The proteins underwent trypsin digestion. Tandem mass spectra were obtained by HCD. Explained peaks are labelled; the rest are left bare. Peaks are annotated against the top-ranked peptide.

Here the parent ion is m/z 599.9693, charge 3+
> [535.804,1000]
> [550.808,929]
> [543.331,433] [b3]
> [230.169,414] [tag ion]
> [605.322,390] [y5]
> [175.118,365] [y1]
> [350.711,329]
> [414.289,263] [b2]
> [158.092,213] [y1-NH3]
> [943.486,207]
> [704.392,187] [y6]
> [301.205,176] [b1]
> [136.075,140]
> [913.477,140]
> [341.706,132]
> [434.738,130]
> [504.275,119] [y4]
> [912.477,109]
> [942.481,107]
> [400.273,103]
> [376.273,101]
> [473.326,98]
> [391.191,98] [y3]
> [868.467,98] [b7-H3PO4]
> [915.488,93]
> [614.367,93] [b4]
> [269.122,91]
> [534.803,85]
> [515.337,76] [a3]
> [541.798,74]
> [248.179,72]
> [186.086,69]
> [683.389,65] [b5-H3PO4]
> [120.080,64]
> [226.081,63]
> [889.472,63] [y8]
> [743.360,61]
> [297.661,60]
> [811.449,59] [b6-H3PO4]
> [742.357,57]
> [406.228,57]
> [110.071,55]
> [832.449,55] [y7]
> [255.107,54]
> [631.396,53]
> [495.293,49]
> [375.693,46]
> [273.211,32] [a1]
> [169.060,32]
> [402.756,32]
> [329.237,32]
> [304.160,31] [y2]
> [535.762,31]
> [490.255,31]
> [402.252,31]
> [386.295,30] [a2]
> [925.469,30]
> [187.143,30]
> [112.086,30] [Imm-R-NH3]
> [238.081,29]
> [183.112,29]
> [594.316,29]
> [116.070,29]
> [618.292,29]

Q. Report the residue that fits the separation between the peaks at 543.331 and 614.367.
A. The difference is 71.036, which corresponds to alanine (A), residue mass 71.037.

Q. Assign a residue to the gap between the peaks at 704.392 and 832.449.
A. Difference 128.057, in line with glutamine (Q) (residue mass 128.059).

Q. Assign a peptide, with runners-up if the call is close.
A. (tmt)-ALEAS(ph)QGQVTLSER, 0.99

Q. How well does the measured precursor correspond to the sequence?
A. Computed m/z 599.9697, giving -0.7 ppm error.

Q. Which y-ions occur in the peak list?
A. y1, y2, y3, y4, y5, y6, y7 and y8.

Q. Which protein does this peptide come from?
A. Kinesin associated protein (KAP, Q5G8B9), residues 325 to 338.

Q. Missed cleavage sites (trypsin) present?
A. Count: 0.